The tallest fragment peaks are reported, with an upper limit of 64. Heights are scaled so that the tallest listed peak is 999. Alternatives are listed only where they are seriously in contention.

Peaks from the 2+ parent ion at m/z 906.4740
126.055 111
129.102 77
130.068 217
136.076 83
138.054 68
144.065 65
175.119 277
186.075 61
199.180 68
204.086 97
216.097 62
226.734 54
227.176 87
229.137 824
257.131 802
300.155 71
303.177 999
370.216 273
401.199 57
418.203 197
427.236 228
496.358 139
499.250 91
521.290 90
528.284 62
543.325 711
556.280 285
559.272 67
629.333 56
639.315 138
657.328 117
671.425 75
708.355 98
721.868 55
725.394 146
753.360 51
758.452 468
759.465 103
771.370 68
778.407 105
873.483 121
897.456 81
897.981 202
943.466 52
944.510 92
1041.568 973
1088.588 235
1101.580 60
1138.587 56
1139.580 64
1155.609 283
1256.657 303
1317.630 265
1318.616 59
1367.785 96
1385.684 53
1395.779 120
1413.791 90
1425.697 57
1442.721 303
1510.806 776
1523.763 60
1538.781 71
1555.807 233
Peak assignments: y1 (175.12) | y5 (543.33) | y6 (671.43) | y7 (758.45) | y8 (873.48) | y9 (944.51) | y10 (1041.57) | y10^2 (521.29) | y11 (1155.61) | y12 (1256.66) | y14 (1442.72) | y14^2 (721.87) | y15 (1555.81) | y15^2 (778.41) | b2 (257.13) | b3 (370.22) | b4 (427.24) | b5 (556.28) | b6 (657.33) | b7 (771.37) | y11-NH3 (1138.59) | y14-NH3 (1425.70) | y15-NH3 (1538.78) | b6-H2O (639.32) | b7-H2O (753.36) | a2 (229.14) | a5 (528.28) | a6 (629.33) | prec-H2O^2 (897.46) | int(TN) (216.10) | int(LGE) (300.16) | int(PADSK) (499.25) | y11-NH3 iso1 (1139.58)
ID: [Delta:H(2)C(2)]-VMLGETNPADSKPGTIR
Assignment confidence: favoured
Next best: none close
Observed mass: 1810.933 Da

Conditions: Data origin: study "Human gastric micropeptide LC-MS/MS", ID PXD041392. The sample under study is from Homo sapiens. Sample details: extract: 3-10 kDa ultrafiltration fraction. Digest: trypsin. Note that the data were acquired on Orbitrap Fusion Lumos with HCD fragmentation.